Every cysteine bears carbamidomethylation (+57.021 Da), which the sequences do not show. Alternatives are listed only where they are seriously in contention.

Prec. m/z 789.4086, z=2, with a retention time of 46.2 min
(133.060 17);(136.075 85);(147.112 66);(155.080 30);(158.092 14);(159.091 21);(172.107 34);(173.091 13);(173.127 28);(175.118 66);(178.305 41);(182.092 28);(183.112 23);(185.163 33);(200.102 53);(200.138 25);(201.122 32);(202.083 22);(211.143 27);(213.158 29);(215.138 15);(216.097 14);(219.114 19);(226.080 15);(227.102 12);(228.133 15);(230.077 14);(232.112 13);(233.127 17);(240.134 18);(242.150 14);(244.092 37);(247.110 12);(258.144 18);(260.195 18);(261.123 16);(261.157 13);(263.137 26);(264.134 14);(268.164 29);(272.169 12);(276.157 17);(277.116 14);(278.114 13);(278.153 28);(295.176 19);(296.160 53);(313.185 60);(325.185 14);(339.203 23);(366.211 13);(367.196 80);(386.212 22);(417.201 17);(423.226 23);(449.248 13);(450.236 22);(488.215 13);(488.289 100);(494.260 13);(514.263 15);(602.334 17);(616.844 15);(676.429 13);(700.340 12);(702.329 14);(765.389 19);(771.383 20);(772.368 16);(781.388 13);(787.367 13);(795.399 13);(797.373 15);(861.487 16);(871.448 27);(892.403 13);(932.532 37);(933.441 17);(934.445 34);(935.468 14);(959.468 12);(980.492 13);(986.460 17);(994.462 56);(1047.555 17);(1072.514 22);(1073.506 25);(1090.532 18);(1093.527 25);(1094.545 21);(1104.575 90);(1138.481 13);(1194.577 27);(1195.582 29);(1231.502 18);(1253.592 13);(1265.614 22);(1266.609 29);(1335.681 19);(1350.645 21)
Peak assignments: 147.112 is y1; 278.153 is y2; 488.289 is y4; 602.334 is y5; 765.389 is y6; 994.462 is y8; 1093.527 is y9; 1194.577 is y10; 1265.614 is y11; 200.102 is b2; 313.185 is b3; 261.123 is y2-17; 182.092 is b2-18; 295.176 is b3-18; 296.160 is b3-17; 366.211 is b4-18; 367.196 is b4-17; 795.399 is b8-18; 1072.514 is b10-18; 172.107 is a2; 325.185 is internal NPL; 136.075 is immonium Y; 1195.582 is y10 isotope; 1266.609 is y11 isotope
Match: QALATVNDYNPLMK (good)
Calculated monoisotopic mass: 1576.7919 Da
Mass error: +6.8 ppm
Bonds covered: 10 of 13
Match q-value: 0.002
Observed mass: 1576.803 Da
Order taken from the database: Q1-A2, N7-D8, P11-L12

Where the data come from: Conditions of this sample: organism: Dichocoenia stokesii; material: coral nubbin (tissue with skeleton). Proteins were cut into peptides with trypsin. Instrument: Orbitrap Fusion Lumos.